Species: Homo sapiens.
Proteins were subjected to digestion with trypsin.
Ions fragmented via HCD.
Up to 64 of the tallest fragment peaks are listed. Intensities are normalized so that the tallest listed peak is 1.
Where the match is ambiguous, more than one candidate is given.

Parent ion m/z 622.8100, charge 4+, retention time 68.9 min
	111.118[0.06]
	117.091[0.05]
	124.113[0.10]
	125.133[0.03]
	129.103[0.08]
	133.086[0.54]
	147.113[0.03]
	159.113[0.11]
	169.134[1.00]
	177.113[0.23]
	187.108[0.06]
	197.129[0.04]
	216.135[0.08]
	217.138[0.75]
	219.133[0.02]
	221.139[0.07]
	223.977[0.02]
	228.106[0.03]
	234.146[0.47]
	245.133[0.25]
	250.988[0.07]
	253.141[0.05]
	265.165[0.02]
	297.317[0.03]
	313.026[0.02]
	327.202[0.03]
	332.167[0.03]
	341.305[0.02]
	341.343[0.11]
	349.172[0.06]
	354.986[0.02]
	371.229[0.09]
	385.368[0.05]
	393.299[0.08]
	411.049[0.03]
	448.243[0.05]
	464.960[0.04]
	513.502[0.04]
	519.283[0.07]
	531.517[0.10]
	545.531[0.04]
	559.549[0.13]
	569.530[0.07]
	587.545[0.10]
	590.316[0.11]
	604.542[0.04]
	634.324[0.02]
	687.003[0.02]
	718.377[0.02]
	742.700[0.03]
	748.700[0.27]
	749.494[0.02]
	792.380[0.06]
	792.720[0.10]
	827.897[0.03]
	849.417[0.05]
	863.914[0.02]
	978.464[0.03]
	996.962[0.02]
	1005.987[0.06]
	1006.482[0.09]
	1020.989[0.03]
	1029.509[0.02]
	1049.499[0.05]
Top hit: LMSVEEELKKDHAEMQAAVDSK (99%)
Elemental formula: C104H174N28O38S2
Mass error: +5.0 ppm
Share of listed intensity explained: 42%
Cleavages seen: 14 of 21
Observed mass: 2487.211 Da
Order not shown by the fragments: E5-H12
Fragment matches:
147.11	y1+ +K
234.15	y2+ +S
349.17	y3+ +D
448.24	y4+ +V
519.28	y5+ +A
590.32	y6+ +A
718.38	y7+ +Q
849.42	y8+ +M
978.46	y9+ +E
1049.50	y10+ +A
1029.51	y18++
748.70	y20+++ +SV
792.38	y21+++ +M
245.13	b2+ +LM
332.17	b3+ +S
1020.99	b18++
129.10	y1-H2O+
216.14	y2-H2O+
217.14	a2+
371.23	internal-ELK
792.72	y21+++ 13C